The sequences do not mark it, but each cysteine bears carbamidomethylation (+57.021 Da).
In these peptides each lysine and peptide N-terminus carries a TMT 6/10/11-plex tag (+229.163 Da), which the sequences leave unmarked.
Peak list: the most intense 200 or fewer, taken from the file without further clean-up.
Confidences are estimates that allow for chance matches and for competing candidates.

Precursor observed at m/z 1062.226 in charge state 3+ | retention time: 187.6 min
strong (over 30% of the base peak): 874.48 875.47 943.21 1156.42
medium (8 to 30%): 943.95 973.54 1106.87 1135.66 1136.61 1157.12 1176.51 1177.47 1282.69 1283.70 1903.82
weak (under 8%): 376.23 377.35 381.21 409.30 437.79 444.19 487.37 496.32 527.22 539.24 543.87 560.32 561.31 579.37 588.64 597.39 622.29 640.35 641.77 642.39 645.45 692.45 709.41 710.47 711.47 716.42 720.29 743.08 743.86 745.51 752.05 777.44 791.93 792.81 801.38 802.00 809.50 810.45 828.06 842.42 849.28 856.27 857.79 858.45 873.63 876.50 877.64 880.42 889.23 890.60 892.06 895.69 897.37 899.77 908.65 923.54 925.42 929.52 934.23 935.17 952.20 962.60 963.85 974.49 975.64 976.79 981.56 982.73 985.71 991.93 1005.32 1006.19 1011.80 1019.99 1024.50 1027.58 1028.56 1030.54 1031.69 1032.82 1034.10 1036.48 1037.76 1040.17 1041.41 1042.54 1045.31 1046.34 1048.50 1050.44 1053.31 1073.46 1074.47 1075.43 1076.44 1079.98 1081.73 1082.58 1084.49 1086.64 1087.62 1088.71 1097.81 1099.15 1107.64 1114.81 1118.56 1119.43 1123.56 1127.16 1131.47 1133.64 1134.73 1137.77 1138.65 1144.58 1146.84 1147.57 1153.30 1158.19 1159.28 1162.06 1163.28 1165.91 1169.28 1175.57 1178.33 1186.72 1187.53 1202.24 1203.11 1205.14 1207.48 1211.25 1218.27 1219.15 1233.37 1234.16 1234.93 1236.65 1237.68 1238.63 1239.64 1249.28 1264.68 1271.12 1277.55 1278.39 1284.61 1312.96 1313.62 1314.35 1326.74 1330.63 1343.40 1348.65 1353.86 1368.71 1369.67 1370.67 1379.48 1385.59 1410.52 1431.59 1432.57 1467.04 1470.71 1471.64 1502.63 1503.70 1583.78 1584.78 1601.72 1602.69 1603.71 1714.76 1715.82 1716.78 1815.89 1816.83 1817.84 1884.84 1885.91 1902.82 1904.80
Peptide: ADTQDEWTPGTAVLTSPVLVPGCPSK [confident, 99%]
PTMs: only the fixed ones
Formula: C135[13C]8H228N32[15N]2O45S
From protein: Methyl-CpG-binding domain protein 1 (MBD1, Q9UIS9)
Precursor neutral mass: 3183.656 Da
Residues whose order the peaks leave open: A1-W7, P9-V13, P17-V18, P21-C23, P24-K26
Fragment matches: 437.79 y6^2+, 560.32 y3, 561.31 y3 isotope, 801.38 b13^2+, 874.48 y6, 875.47 y6 isotope, 908.65 b15^2+, 943.21 b16-H2O^2+, 973.54 y7, 974.49 y7 isotope, 1075.43 b7, 1076.44 b7 isotope, 1086.64 y8, 1087.62 y8 isotope, 1106.87 b19^2+, 1156.42 b20^2+, 1176.51 b8, 1177.47 b8 isotope, 1282.69 y10, 1283.70 y10 isotope, 1369.67 y11, 1370.67 y11 isotope, 1601.72 b13, 1602.69 b13 isotope, 1714.76 b14, 1815.89 b15, 1902.82 b16

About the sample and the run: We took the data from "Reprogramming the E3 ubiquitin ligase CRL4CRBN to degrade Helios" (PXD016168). The sample material stems from Homo sapiens. Conditions of this sample: run type: fraction series; strain: Jurkat; material: cells; health: T-cell acute lymphoblastic leukemia cell line; time: 4 hours; tmt channels: vehicle (DMSO) x3, ALV1 1 µM, ALV2 1 µM; fraction: 1. Digestion protease: trypsin. Note that the data were acquired on Orbitrap Fusion Lumos with CID fragmentation. Low-resolution MS/MS; allow 0.5 m/z on fragment masses.